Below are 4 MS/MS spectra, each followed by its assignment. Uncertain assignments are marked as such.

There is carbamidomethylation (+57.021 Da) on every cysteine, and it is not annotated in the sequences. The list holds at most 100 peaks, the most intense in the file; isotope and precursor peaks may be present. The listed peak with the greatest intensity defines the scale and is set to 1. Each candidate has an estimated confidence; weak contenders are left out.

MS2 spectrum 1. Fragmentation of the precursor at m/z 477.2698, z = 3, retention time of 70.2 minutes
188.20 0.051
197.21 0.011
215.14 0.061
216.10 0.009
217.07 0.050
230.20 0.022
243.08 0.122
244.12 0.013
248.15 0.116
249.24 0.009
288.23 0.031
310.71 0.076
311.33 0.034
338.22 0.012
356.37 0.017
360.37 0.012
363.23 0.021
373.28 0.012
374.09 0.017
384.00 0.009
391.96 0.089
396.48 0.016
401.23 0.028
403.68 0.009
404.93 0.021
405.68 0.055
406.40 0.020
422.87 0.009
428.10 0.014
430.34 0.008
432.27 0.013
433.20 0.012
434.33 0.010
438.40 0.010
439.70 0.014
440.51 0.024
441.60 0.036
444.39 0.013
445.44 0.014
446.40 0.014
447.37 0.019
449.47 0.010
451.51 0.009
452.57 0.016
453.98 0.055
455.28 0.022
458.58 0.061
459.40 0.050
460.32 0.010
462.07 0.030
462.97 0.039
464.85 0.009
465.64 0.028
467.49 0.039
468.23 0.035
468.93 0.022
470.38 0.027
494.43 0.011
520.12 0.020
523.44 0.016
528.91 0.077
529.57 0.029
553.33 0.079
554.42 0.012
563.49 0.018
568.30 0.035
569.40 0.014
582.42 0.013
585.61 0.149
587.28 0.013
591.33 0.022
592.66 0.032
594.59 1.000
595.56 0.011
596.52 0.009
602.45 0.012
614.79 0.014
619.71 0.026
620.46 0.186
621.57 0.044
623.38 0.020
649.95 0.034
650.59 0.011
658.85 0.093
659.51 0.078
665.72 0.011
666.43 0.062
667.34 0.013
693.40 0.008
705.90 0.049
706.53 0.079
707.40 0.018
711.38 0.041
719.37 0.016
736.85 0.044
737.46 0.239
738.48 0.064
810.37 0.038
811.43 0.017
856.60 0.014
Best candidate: IEMVTHVPSALAR[Label:13C(6)], 0.99
Share of listed intensity explained: 43%; Bonds covered: 5 of 12; Protein: GPI transamidase component GPI16 (GPI16, P38875); Residues the ladder does not order: V4-H6, P8-R13
Fragment ions:
- 215.14: a(2)+
- 243.08: b(2)+
- 310.71: y(6)++
- 528.91: y(10)++
- 585.61: y(11)-H2O++
- 594.59: y(11)++
- 620.46: y(6)+
- 621.57: y(6)+ M+1
- 658.85: y(12)++
- 711.38: b(6)+
- 810.37: b(7)+
- 811.43: b(7)+ M+1

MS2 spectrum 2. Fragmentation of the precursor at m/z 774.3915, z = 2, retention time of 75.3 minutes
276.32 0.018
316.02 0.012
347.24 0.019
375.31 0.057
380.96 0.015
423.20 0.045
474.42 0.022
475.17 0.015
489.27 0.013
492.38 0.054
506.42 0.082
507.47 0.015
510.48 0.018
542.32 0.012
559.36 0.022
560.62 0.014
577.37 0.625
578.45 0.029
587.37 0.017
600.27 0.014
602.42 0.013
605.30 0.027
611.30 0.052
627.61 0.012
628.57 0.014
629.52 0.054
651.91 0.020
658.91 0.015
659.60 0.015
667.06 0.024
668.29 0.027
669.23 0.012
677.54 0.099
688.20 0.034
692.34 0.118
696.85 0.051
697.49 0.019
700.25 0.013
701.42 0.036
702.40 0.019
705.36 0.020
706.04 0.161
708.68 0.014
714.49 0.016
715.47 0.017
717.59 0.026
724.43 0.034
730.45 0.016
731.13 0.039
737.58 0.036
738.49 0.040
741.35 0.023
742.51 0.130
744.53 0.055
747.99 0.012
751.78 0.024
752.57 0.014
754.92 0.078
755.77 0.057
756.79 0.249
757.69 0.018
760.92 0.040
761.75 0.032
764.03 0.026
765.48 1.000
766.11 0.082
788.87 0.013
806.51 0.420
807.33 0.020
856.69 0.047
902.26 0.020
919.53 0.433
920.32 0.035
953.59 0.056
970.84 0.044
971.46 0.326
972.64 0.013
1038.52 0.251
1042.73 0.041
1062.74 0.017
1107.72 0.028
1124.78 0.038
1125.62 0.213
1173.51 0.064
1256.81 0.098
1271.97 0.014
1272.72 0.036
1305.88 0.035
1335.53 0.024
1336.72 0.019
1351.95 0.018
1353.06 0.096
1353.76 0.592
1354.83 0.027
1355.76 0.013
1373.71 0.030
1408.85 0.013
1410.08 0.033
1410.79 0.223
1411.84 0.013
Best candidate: HGPMSLINDAMVTR[Label:13C(6)], 0.25
Fragment ions:
- 423.20: b(4)+
- 492.38: b(5)-H2O+
- 605.30: b(6)-H2O+
- 677.54: y(12)++
- 706.04: y(13)++
- 765.48: precursor-H2O++
- 1038.52: y(9)+
- 1107.72: y(10)-H2O+
- 1125.62: y(10)+
- 1256.81: y(11)+
- 1353.76: y(12)+
- 1354.83: y(12)+ M+1
- 1410.79: y(13)+
- 1411.84: y(13)+ M+1

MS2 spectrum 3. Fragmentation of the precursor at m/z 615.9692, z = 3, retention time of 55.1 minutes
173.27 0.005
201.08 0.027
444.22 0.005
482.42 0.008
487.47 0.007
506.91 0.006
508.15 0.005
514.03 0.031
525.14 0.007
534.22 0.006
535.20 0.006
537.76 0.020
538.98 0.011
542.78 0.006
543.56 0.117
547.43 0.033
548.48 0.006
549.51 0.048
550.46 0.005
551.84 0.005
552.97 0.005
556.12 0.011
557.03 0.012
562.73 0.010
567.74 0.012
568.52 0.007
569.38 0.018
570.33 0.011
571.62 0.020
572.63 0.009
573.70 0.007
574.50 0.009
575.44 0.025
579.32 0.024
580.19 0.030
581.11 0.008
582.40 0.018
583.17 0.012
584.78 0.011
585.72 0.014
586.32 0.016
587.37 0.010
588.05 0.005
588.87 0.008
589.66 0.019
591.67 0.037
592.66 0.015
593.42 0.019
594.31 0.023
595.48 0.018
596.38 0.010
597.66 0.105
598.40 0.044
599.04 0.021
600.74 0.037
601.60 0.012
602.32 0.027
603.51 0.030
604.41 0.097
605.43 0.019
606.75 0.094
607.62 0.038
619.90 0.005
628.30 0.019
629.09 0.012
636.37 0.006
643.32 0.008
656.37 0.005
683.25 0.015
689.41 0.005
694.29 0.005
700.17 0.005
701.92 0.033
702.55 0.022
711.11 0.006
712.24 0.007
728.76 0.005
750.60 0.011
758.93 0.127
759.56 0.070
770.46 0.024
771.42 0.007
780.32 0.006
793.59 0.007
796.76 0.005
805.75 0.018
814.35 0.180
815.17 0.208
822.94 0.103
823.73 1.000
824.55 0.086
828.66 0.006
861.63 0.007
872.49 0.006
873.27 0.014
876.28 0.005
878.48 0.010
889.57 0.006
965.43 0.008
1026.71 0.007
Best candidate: TVENFNDHLSNSGHIR[Label:13C(6)], 0.99
Share of listed intensity explained: 48%; Bonds covered: 7 of 15; Protein: Ubiquitin carboxyl-terminal hydrolase 2 (UBP2, Q01476); Residues the ladder does not order: T1-V2, F5-N6, H8-S10, S12-R16
Fragment ions:
- 201.08: b(2)+
- 514.03: y(9)++
- 543.56: y(14)-H2O+++
- 549.51: y(14)+++
- 571.62: y(10)++
- 575.44: y(5)+
- 579.32: b(10)++
- 701.92: y(12)++
- 758.93: y(13)++
- 814.35: y(14)-H2O++
- 823.73: y(14)++

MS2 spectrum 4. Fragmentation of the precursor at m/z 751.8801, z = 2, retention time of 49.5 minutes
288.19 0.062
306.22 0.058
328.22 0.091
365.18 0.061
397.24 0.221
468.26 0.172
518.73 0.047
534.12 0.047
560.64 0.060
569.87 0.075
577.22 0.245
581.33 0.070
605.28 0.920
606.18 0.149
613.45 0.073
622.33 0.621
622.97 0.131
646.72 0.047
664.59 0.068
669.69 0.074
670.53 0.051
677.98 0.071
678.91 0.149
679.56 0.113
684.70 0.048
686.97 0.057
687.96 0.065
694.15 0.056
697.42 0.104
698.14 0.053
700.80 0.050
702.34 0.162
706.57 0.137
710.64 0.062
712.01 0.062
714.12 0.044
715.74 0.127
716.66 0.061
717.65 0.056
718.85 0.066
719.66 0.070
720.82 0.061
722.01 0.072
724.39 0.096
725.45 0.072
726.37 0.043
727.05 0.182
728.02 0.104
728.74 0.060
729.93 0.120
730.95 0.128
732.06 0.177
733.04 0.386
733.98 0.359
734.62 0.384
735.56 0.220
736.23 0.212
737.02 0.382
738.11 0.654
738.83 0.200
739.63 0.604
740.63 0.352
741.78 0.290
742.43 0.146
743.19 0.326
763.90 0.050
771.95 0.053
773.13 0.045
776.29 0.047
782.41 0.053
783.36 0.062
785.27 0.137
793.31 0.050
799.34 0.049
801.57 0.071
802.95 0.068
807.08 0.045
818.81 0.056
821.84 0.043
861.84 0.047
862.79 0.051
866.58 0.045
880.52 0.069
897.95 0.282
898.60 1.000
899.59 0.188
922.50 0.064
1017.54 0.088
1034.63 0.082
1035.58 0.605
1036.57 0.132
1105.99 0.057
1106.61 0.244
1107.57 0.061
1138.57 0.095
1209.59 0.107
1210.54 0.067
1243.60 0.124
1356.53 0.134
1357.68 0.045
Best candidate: VCHAHPTLSEAFK[Label:13C(6)], 0.99
Share of listed intensity explained: 36%; Bonds covered: 5 of 12; Protein: Dihydrolipoyl dehydrogenase, mitochondrial (LPD1, P09624); Residues the ladder does not order: V1-C2, T7-K13
Fragment ions:
- 397.24: b(3)+
- 468.26: b(4)+
- 577.22: a(5)+
- 605.28: b(5)+
- 606.18: b(5)+ M+1
- 622.33: y(11)++
- 702.34: b(6)+
- 743.19: precursor-H2O++
- 783.36: y(7)-H2O+
- 801.57: y(7)+
- 880.52: y(8)-H2O+
- 898.60: y(8)+
- 899.59: y(8)+ M+1
- 1017.54: y(9)-H2O+
- 1035.58: y(9)+
- 1036.57: y(9)+ M+1
- 1106.61: y(10)+
- 1107.57: y(10)+ M+1
- 1243.60: y(11)+

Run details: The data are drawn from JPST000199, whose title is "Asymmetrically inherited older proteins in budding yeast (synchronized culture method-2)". Sample: Saccharomyces cerevisiae. The study seeks yeast proteins whose older copies are preferentially retained by mother cells at division, which may contribute to replicative aging. Virgin G1 cells were grown through one synchronized cycle while newly synthesized proteins were labelled with stable-isotope amino acids; mother and daughter cells were then separated and their proteomes analysed in three datasets, each fractionated. Proteins were cut into peptides with trypsin. The data come from LTQ Orbitrap. Fragment masses are of low resolution, good to about 0.5 m/z.